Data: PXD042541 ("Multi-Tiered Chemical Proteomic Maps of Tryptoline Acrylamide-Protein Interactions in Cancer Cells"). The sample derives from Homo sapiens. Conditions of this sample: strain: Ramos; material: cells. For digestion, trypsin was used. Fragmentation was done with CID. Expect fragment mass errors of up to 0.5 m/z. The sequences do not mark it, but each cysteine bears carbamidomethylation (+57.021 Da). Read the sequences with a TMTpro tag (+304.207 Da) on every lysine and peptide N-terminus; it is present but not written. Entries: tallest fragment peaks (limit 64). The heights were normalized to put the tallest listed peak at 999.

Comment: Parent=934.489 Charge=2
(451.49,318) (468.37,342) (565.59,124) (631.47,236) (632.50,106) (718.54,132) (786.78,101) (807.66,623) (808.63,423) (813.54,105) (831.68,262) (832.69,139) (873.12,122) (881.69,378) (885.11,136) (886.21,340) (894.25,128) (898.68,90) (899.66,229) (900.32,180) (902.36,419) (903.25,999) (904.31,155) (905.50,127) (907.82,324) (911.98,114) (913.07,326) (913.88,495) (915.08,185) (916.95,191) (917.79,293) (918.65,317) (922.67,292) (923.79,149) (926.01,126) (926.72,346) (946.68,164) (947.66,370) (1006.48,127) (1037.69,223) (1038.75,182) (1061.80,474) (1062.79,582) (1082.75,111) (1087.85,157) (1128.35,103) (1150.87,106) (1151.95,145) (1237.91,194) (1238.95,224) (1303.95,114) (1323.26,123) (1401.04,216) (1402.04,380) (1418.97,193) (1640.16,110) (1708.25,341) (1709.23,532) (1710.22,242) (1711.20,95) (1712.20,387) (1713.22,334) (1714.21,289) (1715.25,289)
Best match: YYSIDDNQNK
ID confidence: 99%
PTMs: only the fixed ones | Share of listed intensity explained: 26% | Protein match: Nuclear receptor coactivator 7 (NCOA7, Q8NI08) | Position in protein: 87-96 | Precursor neutral mass: 1866.963 Da | Residues the ladder does not order: N7-Q8
Fragment assignments: y1 at 451.49, b1 at 468.37, y2 at 565.59, b2 at 631.47, b2 isotope at 632.50, b3 at 718.54, y4 at 807.66, b4-H2O at 813.54, b4 at 831.68, b4 isotope at 832.69, y5 at 922.67, y5 isotope at 923.79, b5 at 946.68, y6 at 1037.69, y6 isotope at 1038.75, b6 at 1061.80, y7 at 1150.87, y8 at 1237.91